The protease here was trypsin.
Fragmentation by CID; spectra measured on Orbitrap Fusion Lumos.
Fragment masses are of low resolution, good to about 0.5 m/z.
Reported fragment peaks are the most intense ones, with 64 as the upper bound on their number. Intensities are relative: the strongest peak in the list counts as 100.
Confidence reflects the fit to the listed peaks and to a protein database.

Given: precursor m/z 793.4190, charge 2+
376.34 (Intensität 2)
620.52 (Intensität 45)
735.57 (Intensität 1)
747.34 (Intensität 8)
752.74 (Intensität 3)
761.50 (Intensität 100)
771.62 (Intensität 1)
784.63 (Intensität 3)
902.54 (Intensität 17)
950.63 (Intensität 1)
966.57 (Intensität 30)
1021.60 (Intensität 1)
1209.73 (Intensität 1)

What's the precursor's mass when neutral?
M = (m/z − 1.00728) × 2 = 1584.823 Da.

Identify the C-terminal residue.
Lysine, symbol K.

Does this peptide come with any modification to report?
Yes. Present: a TMT 6/10/11-plex tag on the N-terminus, oxidation on M1 and a TMT 6/10/11-plex tag on K10.

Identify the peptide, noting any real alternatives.
(+229.16)-M(+15.99)STANTDPFK(+229.16)
Match confidence: 99%
Other candidates: none close

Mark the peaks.
y3 620.52; b7 966.57; p-H2O++ 784.63; y1 376.34; y9 1209.73; y4 735.57; y6 950.63